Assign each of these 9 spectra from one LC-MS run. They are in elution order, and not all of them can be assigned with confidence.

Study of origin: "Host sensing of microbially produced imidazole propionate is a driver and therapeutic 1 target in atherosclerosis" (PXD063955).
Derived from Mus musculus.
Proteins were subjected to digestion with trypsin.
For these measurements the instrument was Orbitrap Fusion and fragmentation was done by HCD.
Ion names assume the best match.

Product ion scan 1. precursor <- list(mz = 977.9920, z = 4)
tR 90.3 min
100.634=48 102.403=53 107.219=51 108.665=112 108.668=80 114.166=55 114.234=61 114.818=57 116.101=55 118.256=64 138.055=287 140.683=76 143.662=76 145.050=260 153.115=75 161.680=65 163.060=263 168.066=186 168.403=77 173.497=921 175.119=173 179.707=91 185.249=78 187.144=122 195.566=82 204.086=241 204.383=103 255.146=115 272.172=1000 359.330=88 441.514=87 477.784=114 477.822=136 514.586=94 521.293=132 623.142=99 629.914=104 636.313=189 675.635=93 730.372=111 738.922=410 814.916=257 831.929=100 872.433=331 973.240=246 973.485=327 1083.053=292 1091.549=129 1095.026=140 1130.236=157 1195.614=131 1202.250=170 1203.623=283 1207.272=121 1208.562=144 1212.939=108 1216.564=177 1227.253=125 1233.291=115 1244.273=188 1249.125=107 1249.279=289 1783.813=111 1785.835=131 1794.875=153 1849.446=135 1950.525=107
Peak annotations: y1 +R = 175.119, y2 +P = 272.172, y6 = 730.372, y10 2+ = 738.922, y16 2+ = 1083.053, y23 3+ = 1091.549, b2 +(+304.21)-TD = 521.293, b3 +D = 636.313, b9 2+ = 814.916, b10 2+ +D = 872.433, b14 2+ = 1095.026, b16 2+ +QD = 1216.564, b24 3+ = 1212.939, y2-NH3 = 255.146, p-H2O 4+ = 973.240, p-NH3 4+ = 973.485
Likeliest peptide: (+304.21)-TDDSQEK(+304.21)TDDSQETQDSQK(+304.21)VELSEPR selected as M+1
Confidence: 90%
Protein: DNA replication licensing factor MCM3 (Mcm3, P25206)
Measured neutral mass: 3907.939 Da (M+1 peak)
Order taken from the database: T1-D2, S4-D9, S11-T14, Q15-D16, S17-V20, E21-E24

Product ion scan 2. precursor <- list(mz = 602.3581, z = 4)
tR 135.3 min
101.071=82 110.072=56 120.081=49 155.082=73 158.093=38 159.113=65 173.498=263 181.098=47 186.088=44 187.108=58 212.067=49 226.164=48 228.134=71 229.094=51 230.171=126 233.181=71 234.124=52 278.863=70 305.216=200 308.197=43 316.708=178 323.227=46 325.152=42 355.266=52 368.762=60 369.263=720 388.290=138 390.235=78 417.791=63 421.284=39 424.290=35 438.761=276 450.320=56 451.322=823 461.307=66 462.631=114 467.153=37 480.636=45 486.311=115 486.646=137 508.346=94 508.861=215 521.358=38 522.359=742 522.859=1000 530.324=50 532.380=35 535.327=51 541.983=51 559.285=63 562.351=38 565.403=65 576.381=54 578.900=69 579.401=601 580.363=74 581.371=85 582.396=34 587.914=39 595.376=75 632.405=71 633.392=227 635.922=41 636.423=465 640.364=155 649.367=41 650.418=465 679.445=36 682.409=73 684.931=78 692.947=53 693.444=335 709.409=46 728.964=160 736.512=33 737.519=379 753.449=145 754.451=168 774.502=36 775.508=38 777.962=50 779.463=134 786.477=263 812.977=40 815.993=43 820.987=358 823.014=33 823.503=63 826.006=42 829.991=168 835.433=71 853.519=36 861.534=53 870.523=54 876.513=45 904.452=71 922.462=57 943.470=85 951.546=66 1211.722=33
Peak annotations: y1 +K(+304.21) = 451.322, y1 2+ = 226.164, y2 +G = 508.346, y3 +S = 595.376, y4 +S = 682.409, y5 +P = 779.463, y5 2+ = 390.235, y6 +P = 876.513, y6 2+ = 438.761, b2 +VK(+304.21) = 532.380, b4 +LE = 774.502, b5 +S = 861.534, b7 2+ +PT = 530.324, whole tag = 305.216
Likeliest peptide: VK(+304.21)LESPTVSTLAPPSSGK(+304.21)
Confidence: 90%
Protein: Pyrroline-5-carboxylate reductase 2 (Pycr2, Q922Q4)
Measured neutral mass: 2405.403 Da
Order taken from the database: V1-K2, L3-E4, P6-T7, V8-A12

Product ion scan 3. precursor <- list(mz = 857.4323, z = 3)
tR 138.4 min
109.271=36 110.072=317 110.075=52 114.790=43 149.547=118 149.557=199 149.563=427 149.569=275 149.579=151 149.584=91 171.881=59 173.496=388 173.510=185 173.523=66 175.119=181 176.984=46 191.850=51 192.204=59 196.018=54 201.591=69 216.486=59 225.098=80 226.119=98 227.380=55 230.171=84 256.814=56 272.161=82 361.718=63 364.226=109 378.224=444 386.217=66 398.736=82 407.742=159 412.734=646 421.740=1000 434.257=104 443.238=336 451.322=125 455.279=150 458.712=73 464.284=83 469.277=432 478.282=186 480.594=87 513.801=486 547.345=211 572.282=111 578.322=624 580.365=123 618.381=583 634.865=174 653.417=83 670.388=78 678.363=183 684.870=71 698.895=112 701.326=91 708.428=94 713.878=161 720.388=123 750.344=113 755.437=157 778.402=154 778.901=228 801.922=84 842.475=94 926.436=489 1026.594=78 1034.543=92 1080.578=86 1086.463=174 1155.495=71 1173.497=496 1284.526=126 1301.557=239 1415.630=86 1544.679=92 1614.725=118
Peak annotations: y1 +R = 175.119, y4 +PGG = 386.217, y5 +G = 443.238, y6 +E = 572.282, y7 +E = 701.326, y9 +PQ = 926.436, y10 +C(+57.02) = 1086.463, y11 +S = 1173.497, y12 +Q = 1301.557, y15 +AEL = 1614.725, b1 +(+304.21)-E = 434.257, b2 +L = 547.345, b3 +A = 618.381, b4 +H = 755.437, b4 2+ = 378.224, b5 +S = 842.475, b5 2+ = 421.740, b6 2+ +L = 478.282, b7 +A = 1026.594, b7 2+ = 513.801, b8 2+ +E = 578.322, b9 2+ +L = 634.865, b10 2+ +Q = 698.895, y11-H2O = 1155.495, y12-NH3 = 1284.526, b5-H2O 2+ = 412.734, b6-H2O 2+ = 469.277, HS internal = 225.098, PQ internal = 226.119, SLA internal = 272.161, immonium H = 110.072
Likeliest peptide: (+304.21)-ELAHSLAELQSC(+57.02)PQEEGPGGR selected as M+1
Confidence: 99%
Protein: Smoothelin (Smtn, Q921U8)
Measured neutral mass: 2569.275 Da (M+1 peak)
Order taken from the database: P13-Q14, P18-G20

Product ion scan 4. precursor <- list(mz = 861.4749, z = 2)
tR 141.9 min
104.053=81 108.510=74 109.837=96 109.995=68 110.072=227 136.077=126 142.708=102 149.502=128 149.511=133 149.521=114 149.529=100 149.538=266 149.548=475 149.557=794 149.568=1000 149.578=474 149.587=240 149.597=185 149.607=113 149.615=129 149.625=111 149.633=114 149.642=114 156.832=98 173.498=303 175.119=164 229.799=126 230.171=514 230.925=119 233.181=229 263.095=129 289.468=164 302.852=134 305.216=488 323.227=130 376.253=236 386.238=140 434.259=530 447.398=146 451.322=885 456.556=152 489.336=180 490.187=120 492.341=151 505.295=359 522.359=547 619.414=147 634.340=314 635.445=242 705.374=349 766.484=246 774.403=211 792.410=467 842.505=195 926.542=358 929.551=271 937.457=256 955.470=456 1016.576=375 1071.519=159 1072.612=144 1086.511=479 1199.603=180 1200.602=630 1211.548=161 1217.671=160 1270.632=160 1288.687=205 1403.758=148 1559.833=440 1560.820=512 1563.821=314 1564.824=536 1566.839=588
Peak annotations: y1 +K(+304.21) = 451.322, y2 +A = 522.359, y3 +L = 635.445, y4 +M = 766.484, y5 +Y = 929.551, y6 +S = 1016.576, b1 +(+304.21)-E = 434.259, b2 +A = 505.295, b3 +E = 634.340, b4 +A = 705.374, b5 +S = 792.410, b6 +Y = 955.470, b7 +M = 1086.511, b8 +L = 1199.603, b9 +A = 1270.632, b5-H2O = 774.403, b6-H2O = 937.457, immonium M = 104.053, immonium Y = 136.077, whole tag = 305.216, b8 13C = 1200.602
Likeliest peptide: (+304.21)-EAEASYMLAK(+304.21) selected as M+1
Confidence: 99%
Protein: Protein O-mannosyl-transferase TMTC3 (Tmtc3, Q8BRH0)
Measured neutral mass: 1720.935 Da (M+1 peak)
Order taken from the database: none

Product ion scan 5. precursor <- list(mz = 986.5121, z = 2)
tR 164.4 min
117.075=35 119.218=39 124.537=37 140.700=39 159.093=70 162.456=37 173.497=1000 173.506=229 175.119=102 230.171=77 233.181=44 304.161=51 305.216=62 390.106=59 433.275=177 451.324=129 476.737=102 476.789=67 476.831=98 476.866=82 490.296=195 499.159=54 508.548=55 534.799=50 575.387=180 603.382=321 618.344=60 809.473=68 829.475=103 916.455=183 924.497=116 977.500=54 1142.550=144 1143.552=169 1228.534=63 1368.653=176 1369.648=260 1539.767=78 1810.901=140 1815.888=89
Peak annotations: y1 +R = 175.119, y2 +E = 304.161, y7 = 916.455, y9 +PE = 1142.550, y11 +PE = 1368.653, b1 +(+304.21)-Q = 433.275, b2 +G = 490.296, b3 +L = 603.382, b5 +PE = 829.475, a3 = 575.387, p-NH3 2+ = 977.500, immonium W = 159.093, whole tag = 305.216, y9 13C = 1143.552, y11 13C = 1369.648
Likeliest peptide: (+304.21)-QGLPEPEPVWTEER selected as M+1
Confidence: 99%
Protein: Leucine zipper protein 1 (Luzp1, Q8R4U7)
Measured neutral mass: 1971.010 Da (M+1 peak)
Order taken from the database: P4-E5, P6-E7, P8-E12

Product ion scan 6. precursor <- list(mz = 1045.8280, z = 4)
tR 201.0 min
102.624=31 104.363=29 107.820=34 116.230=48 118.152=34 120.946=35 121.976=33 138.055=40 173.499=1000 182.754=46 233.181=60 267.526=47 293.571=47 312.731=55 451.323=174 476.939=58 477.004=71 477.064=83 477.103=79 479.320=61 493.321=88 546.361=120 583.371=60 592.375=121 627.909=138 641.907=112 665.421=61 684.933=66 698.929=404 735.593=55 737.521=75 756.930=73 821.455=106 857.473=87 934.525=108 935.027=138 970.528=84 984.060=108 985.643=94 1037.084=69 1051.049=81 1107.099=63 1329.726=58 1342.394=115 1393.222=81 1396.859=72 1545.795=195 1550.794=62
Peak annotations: y1 +K(+304.21) = 451.323, y3 +VD = 665.421, y8 2+ = 756.930, y9 2+ +E = 821.455, y12 2+ +QVA = 970.528, y14 2+ +IC(+57.02) = 1107.099, b1 +(+304.21)-K(+304.21) = 737.521, b3 +TF = 985.643, b3 2+ = 493.321, b5 2+ +PT = 592.375, b6 2+ +V = 641.907, b7 +N = 1396.859, b7 2+ = 698.929, b12 2+ = 934.525, b13 2+ +V = 984.060, b5-H2O 2+ = 583.371, b12 2+ 13C = 935.027
Likeliest peptide: (+304.21)-K(+304.21)TFPTVNPSTGEVIC(+57.02)QVAEGNK(+304.21)EDVDK(+304.21) selected as M+1
Confidence: 90%
Protein: Aldehyde dehydrogenase, mitochondrial (Aldh2, P47738)
Measured neutral mass: 4179.283 Da (M+1 peak)
Order taken from the database: T2-F3, P4-T5, P8-E12, I14-C15, Q16-A18, G20-D24, V25-D26

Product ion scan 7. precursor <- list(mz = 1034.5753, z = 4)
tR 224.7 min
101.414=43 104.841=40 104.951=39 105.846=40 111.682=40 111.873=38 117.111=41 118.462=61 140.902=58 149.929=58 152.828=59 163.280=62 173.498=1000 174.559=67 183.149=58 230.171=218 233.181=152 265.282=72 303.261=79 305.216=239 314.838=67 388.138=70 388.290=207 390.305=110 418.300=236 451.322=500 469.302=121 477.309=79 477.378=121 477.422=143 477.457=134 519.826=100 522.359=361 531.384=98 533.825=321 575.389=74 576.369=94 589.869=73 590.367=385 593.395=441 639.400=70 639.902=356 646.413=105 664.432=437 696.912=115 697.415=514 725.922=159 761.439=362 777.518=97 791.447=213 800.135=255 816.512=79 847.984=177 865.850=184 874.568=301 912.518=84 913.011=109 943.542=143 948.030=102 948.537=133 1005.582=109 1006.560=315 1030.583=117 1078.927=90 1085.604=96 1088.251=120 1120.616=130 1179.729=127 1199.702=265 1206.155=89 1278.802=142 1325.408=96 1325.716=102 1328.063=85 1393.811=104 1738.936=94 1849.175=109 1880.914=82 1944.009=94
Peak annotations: y1 +K(+304.21) = 451.322, y2 +A = 522.359, y3 +A = 593.395, y4 +A = 664.432, y5 +L = 777.518, y6 +P = 874.568, b3 2+ +(+304.21)-K(+304.21)AE = 469.302, b4 2+ +E = 533.825, b5 +I = 1179.729, b5 2+ = 590.367, b6 +V = 1278.802, b6 2+ = 639.902, b7 +N(+0.98) = 1393.811, b7 2+ = 697.415, b8 2+ +G = 725.922, b9 2+ +M = 791.447, b10 2+ +I = 847.984, b11 2+ +E = 912.518, b12 2+ +A = 948.030, b14 2+ +AK(+304.21) = 1199.702, b14 3+ = 800.135, y3-H2O = 575.389, y3-NH3 = 576.369, whole tag = 305.216, b12 2+ 13C = 948.537
Likeliest peptide: (+304.21)-K(+304.21)AEEIVN(+0.98)GMIEAAK(+304.21)PVYTQDC(+57.02)PLAAAK(+304.21)
Confidence: 99%
Protein: Alanine--tRNA ligase, cytoplasmic (Aars1, Q8BGQ7)
Measured neutral mass: 4134.272 Da
Order taken from the database: K1-E3, A13-K14, P15-C21

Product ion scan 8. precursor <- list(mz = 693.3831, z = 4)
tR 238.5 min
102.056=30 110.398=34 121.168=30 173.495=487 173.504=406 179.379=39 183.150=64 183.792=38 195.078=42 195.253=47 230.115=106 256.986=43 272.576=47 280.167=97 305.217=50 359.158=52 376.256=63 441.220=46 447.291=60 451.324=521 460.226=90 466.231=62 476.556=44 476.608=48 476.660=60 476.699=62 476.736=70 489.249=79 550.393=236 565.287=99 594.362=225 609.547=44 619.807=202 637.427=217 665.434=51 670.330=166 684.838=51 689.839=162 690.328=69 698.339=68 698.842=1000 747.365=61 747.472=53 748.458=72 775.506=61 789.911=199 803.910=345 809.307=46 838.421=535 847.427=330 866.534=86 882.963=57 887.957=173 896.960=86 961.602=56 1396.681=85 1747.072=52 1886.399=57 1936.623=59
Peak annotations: y1 +K(+304.21) = 451.324, y2 +V = 550.393, b1 +(+304.21)-A = 376.256, b10 = 1396.681, immonium E = 102.056
Likeliest peptide: (+304.21)-AIETYQEAADLPDAPTDLVK(+304.21) selected as M+2
Confidence: 40%
Could also be: (+304.21)-K(+304.21)DNLTMHMRC(+57.02)HTSVK(+304.21) (10%); something else (50%)
Different peptides fit this precursor.
Measured neutral mass: 2769.503 Da (M+2 peak)

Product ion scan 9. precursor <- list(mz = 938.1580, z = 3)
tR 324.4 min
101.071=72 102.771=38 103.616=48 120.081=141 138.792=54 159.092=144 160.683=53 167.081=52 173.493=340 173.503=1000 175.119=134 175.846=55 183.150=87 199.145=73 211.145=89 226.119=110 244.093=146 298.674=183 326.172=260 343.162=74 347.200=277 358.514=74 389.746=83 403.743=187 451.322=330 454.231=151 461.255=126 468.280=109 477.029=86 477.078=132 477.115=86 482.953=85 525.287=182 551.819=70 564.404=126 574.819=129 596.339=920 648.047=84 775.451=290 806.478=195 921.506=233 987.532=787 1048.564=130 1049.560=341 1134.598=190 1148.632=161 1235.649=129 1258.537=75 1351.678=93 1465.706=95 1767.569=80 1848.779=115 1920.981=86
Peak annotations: y1 +R = 175.119, y6 = 775.451, y8 +PD = 987.532, y9 +F = 1134.598, y10 +T = 1235.649, y12 +DD = 1465.706, b1 +(+304.21)-Y = 468.280, b2 +Q = 596.339, b4 +PL = 806.478, b5 +D = 921.506, b6 +Q = 1049.560, b7 +V = 1148.632, PLD internal = 326.172, DQV internal = 343.162, QPLD internal = 454.231, immonium Q = 101.071, immonium F = 120.081
Likeliest peptide: (+304.21)-YQPLDQVVVDDTFPDC(+57.02)TLLLR selected as M+1
Confidence: 99%
Protein: Ribonuclease H2 subunit B (Rnaseh2b, Q80ZV0)
Measured neutral mass: 2811.452 Da (M+1 peak)
Order taken from the database: P3-L4, P14-D15, C16-L20